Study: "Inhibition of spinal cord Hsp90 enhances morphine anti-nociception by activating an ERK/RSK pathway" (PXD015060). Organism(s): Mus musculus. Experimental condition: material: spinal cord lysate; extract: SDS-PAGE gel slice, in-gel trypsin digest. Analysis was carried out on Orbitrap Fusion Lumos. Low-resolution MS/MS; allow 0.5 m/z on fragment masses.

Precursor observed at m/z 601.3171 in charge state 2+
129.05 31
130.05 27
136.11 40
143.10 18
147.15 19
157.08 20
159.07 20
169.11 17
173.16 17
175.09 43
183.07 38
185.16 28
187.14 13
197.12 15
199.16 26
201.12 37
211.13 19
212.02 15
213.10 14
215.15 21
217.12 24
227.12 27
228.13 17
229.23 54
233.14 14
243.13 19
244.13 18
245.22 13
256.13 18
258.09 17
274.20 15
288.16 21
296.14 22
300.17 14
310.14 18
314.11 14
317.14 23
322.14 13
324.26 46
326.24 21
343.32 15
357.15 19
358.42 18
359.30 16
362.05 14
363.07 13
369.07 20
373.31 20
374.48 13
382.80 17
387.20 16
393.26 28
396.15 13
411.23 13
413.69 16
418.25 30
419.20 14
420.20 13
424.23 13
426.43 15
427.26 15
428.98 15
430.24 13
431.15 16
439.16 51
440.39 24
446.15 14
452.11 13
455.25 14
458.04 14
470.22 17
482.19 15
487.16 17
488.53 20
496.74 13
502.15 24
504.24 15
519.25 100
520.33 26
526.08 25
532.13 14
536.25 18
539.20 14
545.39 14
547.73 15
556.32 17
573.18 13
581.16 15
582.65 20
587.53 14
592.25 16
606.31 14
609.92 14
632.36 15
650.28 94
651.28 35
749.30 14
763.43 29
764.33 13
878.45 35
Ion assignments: y1+ +R = 175.09, y3+ +AA = 317.14, y4+ +T = 418.25, y5+ +T = 519.25, y6+ +M = 650.28, y7+ +L = 763.43, y8+ +D = 878.45, b2+ +[Ammonia-loss]-QV = 211.13, b3+ +L = 324.26, b4+ +D = 439.16, y1-H2O+ = 157.08, y3-NH3+ = 300.17, a2+ = 183.07, a3+ = 296.14, a4+ = 411.23, p-H2O++ = 592.25, y5+ isotope = 520.33, y6+ isotope = 651.28, y7+ isotope = 764.33
Best hit: [Ammonia-loss]-QVLDLMTTAAR [0.99]
Modifications: ammonia loss on the N-terminus; Elemental formula: C51H88N14O17S; Monoisotopic mass: 1200.6173 Da; Precursor mass error: +2.0 ppm; Cleavages seen: 8 of 10; Source protein: Membrane-associated guanylate kinase, WW and PDZ domain-containing protein 3 (Magi3, Q9EQJ9); Residues: 791-801; Species: Mus musculus; Neutral mass: 1200.620 Da